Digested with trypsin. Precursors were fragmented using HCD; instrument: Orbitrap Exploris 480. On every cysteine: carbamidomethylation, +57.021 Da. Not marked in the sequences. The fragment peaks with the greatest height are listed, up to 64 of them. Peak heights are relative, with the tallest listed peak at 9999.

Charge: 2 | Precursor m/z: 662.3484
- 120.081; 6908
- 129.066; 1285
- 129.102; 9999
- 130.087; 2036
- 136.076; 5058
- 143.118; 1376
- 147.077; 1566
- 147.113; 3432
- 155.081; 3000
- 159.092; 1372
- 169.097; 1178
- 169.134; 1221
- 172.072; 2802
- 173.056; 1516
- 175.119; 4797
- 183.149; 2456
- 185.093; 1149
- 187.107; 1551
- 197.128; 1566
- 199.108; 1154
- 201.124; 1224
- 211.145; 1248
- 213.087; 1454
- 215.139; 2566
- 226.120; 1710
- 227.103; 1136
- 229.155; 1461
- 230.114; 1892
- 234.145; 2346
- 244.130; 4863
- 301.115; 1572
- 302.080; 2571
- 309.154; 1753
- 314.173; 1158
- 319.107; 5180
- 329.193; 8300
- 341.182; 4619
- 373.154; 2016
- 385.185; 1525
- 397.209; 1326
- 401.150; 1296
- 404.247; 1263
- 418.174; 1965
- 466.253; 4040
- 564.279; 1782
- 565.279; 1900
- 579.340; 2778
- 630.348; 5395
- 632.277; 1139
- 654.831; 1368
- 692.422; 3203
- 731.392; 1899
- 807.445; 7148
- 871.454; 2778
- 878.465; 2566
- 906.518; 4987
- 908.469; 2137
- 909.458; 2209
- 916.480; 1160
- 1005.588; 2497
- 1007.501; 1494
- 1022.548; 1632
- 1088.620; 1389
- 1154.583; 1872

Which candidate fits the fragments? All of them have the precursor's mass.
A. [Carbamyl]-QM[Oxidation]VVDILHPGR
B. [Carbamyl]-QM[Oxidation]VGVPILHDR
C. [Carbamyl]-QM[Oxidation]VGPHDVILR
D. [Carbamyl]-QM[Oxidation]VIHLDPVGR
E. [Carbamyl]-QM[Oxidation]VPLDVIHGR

Answer: A
Match counts for b and y ions: 12 for A, 6 for B, 6 for C, 6 for D and 6 for E.

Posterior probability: 90%
Assignments: 172.072: b(1), 175.119: y(1), 302.080: b(2)-NH3, 314.173: internal VVD, 319.107: b(2), 329.193: y(3), 401.150: b(3)-NH3, 418.174: b(3), 466.253: y(4), 579.340: y(5), 630.348: precursor-CH4SO 2+, 632.277: b(5), 692.422: y(6), 807.445: y(7), 906.518: y(8), 1005.588: y(9), 1088.620: y(10)-CH4SO